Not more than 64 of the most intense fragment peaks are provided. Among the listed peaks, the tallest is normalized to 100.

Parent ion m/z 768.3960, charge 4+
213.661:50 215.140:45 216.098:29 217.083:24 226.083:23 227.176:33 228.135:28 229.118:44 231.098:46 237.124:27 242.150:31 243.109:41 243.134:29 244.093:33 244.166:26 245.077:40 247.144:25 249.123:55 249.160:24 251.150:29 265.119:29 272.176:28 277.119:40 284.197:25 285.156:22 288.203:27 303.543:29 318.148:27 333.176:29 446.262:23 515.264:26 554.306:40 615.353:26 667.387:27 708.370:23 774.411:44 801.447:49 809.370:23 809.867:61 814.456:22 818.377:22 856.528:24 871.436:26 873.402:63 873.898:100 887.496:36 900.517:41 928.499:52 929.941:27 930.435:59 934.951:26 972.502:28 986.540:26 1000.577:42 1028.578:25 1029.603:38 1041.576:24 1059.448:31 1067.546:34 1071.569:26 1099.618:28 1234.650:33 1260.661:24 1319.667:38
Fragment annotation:
y3 +ADK	333.176
y4 +L	446.262
y7 +NQL	801.447
y8 +V	900.517
y9 +Q	1028.578
y10 +A	1099.618
b2 +IL	227.176
b14^2	809.370
b15^2 +Q	873.402
b16^2 +L	929.941
b15^2+i	873.898
b16^2+i	930.435
Proposed peptide: ILIHMDDAQQDHAEQLLAQVNQLLADK (strong, 90%)
Formula: C132H216N38O44S; Theoretical neutral mass: 3069.5553 Da; Mass error: -0.1 ppm; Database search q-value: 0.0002; Source protein: HTH-type transcriptional regulator SarS (sarS, Q7A2Y8); Position in protein: 216-242; Organism: Staphylococcus aureus; Precursor neutral mass: 3069.555 Da; Order taken from the database: I3-E14, N21-L23, A25-K27

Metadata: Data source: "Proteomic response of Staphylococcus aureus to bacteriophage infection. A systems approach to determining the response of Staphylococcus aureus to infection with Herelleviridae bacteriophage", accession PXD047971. In terms of species, the sample is from Staphylococcus aureus. Sample conditions: strain: SA191REV (sequence type 239); material: cells; medium: LB. The enzyme used for digestion was trypsin. MS instrument: Q Exactive HF.